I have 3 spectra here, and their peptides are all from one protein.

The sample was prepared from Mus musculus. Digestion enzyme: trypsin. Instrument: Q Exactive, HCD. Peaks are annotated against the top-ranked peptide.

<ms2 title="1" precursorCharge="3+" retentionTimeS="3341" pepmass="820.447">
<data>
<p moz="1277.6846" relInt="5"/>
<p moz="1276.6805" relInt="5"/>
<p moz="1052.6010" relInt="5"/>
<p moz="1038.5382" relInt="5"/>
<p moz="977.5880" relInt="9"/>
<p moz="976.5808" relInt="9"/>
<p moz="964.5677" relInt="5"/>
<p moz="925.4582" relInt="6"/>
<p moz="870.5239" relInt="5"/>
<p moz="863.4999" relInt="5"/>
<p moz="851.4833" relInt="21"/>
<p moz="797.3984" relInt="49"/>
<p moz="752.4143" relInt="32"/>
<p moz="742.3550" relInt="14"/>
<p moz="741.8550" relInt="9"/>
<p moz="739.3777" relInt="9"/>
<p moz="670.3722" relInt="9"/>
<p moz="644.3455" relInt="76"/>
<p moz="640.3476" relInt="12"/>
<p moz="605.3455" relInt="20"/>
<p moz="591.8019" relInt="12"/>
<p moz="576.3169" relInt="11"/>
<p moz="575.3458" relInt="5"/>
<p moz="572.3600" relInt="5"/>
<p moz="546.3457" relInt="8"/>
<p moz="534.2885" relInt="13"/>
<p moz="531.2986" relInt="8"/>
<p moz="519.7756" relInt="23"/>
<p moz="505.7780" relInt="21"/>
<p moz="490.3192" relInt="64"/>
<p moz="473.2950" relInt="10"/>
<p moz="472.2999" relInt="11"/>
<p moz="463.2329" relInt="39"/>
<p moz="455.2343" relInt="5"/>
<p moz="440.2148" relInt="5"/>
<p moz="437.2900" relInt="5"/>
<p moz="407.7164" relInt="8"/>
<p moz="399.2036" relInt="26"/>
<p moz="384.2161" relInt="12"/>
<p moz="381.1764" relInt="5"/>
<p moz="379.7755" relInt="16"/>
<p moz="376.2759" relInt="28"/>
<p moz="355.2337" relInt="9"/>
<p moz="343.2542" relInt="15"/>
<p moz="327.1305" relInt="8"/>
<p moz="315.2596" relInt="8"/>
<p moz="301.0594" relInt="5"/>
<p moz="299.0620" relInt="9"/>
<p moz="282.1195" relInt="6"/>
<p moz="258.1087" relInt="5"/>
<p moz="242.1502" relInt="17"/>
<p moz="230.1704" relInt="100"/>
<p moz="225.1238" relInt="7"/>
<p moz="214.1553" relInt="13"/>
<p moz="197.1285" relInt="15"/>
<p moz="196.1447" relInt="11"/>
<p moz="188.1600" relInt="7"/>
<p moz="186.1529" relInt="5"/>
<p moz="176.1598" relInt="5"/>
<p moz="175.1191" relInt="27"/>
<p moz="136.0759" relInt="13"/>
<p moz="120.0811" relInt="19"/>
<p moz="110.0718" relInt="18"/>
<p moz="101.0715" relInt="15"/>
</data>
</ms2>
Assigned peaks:
* 376.2759 = y1
* 490.3192 = y2
* 605.3455 = y3
* 752.4143 = y4
* 851.4833 = y5
* 964.5677 = y6
* 343.2542 = b1
* 472.2999 = b2
* 644.3455 = b4
* 797.3984 = b5
* 399.2036 = b5^2+
* 925.4582 = b6
* 463.2329 = b6^2+
* 1038.5382 = b7
* 519.7756 = b7^2+
* 576.3169 = b8^2+
* 640.3476 = b9^2+
* 473.2950 = y2-17
* 739.3777 = b11-18^2+
* 315.2596 = a1
* 214.1553 = int(QL-28)
* 242.1502 = int(QL)
* 258.1087 = int(QE)
* 282.1195 = int(H[Oxidation]Q)
* 355.2337 = int(QLL)
* 101.0715 = imm Q
* 110.0718 = imm H
* 120.0811 = imm F
* 230.1704 = tag ion
What it could be: {"[TMT6plex]-LEGDH[Oxidation]QLLQESLVFDNK[TMT6plex]": "very likely, 90%"}

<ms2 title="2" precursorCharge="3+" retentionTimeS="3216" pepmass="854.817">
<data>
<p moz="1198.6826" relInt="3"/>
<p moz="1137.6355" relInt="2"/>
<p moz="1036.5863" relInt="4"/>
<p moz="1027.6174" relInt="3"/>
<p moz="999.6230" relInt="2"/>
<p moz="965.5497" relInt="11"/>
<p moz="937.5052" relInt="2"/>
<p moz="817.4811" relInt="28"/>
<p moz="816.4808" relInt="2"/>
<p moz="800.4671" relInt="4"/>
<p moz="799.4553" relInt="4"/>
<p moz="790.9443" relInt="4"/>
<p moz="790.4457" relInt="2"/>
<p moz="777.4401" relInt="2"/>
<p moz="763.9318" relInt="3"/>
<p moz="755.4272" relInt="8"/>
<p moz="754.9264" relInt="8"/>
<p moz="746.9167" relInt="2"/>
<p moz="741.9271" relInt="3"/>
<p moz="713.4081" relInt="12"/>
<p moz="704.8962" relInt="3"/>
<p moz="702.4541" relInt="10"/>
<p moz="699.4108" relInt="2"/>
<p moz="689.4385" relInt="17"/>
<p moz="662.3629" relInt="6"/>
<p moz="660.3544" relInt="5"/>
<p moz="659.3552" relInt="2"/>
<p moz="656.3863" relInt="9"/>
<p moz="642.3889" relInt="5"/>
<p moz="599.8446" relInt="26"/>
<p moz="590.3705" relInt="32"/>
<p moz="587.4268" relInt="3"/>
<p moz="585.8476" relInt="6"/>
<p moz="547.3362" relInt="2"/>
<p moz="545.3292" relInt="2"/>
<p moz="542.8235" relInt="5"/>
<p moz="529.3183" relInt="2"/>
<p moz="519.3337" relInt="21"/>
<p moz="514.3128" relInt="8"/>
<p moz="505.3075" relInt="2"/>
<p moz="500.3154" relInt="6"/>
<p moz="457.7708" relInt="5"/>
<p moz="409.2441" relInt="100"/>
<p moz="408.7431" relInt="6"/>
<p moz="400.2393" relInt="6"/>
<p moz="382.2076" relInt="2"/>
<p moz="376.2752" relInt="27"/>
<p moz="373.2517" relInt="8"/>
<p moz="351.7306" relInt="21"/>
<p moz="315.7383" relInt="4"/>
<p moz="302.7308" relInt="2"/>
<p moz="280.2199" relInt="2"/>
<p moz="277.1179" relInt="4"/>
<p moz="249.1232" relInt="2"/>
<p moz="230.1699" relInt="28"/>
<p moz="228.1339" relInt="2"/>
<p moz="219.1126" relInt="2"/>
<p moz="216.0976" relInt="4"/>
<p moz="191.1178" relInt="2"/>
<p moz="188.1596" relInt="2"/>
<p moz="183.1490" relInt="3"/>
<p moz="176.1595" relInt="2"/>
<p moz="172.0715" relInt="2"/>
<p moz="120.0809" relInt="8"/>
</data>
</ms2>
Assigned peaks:
* 376.2752 = y1
* 519.3337 = y2
* 590.3705 = y3
* 689.4385 = y4
* 965.5497 = y6
* 1036.5863 = y7
* 1137.6355 = y8
* 587.4268 = b1
* 702.4541 = b2
* 351.7306 = b2^2+
* 817.4811 = b3
* 409.2441 = b3^2+
* 457.7708 = b4^2+
* 1027.6174 = b5
* 514.3128 = b5^2+
* 542.8235 = b6^2+
* 1198.6826 = b7
* 599.8446 = b7^2+
* 656.3863 = b8^2+
* 713.4081 = b9^2+
* 763.9318 = b10^2+
* 799.4553 = b11^2+
* 937.5052 = b13^2+
* 400.2393 = b3-18^2+
* 505.3075 = b5-18^2+
* 704.8962 = b9-17^2+
* 754.9264 = b10-18^2+
* 790.4457 = b11-18^2+
* 790.9443 = b11-17^2+
* 999.6230 = a5
* 172.0715 = int(GN)
* 191.1178 = int(AF-28)
* 216.0976 = int(NT)
* 219.1126 = int(AF)
* 228.1339 = int(NL)
* 249.1232 = int(FE-28)
* 277.1179 = int(FE)
* 382.2076 = int(PIGN)
* 120.0809 = imm F
* 230.1699 = tag ion
* 755.4272 = b10-18^2+ isotope
What it could be: {"[TMT6plex]-K[TMT6plex]DDPIGNLNTAFEVAE[Methyl]K[TMT6plex]": "very likely, 90%"}

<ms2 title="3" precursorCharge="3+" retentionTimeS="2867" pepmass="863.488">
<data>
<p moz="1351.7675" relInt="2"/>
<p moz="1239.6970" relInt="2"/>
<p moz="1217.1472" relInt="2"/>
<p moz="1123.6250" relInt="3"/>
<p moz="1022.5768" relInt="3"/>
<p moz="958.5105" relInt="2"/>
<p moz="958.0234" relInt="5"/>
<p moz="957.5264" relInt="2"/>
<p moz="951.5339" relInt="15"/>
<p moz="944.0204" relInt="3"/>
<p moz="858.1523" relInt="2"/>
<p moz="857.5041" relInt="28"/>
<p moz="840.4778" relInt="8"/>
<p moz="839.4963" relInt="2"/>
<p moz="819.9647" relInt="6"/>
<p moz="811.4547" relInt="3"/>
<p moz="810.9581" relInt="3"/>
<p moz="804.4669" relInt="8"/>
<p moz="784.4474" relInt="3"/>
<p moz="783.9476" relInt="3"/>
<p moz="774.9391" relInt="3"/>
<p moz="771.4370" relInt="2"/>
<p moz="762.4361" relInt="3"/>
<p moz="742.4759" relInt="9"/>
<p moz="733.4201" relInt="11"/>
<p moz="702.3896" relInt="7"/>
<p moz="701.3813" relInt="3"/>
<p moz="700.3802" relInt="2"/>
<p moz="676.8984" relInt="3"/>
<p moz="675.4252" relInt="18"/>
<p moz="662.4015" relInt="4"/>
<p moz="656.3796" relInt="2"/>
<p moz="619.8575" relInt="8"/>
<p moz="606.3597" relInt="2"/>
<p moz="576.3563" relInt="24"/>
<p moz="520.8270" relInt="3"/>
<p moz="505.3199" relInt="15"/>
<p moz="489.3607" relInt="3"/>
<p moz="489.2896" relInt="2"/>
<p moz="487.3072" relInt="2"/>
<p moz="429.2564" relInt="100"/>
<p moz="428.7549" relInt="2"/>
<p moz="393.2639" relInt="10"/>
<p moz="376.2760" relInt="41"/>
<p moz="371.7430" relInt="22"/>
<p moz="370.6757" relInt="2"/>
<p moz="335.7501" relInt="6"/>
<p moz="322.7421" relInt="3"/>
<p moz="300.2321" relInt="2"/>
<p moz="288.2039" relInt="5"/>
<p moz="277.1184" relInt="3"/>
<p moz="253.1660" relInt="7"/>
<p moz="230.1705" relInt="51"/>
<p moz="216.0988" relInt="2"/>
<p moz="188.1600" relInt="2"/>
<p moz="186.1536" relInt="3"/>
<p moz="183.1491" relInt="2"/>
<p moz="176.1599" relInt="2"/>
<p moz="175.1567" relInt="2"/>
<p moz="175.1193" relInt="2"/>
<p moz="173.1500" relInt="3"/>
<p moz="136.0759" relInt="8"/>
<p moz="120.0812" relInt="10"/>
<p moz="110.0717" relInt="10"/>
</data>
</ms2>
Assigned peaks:
* 376.2760 = y1
* 505.3199 = y2
* 253.1660 = y2^2+
* 576.3563 = y3
* 675.4252 = y4
* 804.4669 = y5
* 951.5339 = y6
* 1022.5768 = y7
* 1123.6250 = y8
* 742.4759 = b4
* 371.7430 = b4^2+
* 857.5041 = b5
* 429.2564 = b5^2+
* 619.8575 = b9^2+
* 733.4201 = b11^2+
* 783.9476 = b12^2+
* 957.5264 = b15^2+
* 487.3072 = y2-18
* 839.4963 = b5-18
* 840.4778 = b5-17
* 774.9391 = b12-18^2+
* 810.9581 = b13-17^2+
* 216.0988 = int(NT)
* 277.1184 = int(FE)
* 120.0812 = imm F
* 230.1705 = tag ion
* 784.4474 = b12^2+ isotope
* 811.4547 = b13-17^2+ isotope
What it could be: {"LRK[TMT6plex]DDPIGNLNTAFEVAEK[TMT6plex]": "near certain, 99%"}

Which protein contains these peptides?
Alpha-actinin-3 (Actn3, O88990).

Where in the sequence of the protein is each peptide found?
LRKDDPIGNLNTAFEVAEK (209-227), KDDPIGNLNTAFEVAEK (211-227), LEGDHQLLQESLVFDNK (701-717).

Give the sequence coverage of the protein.
In residues: 36 of 900, or 4%.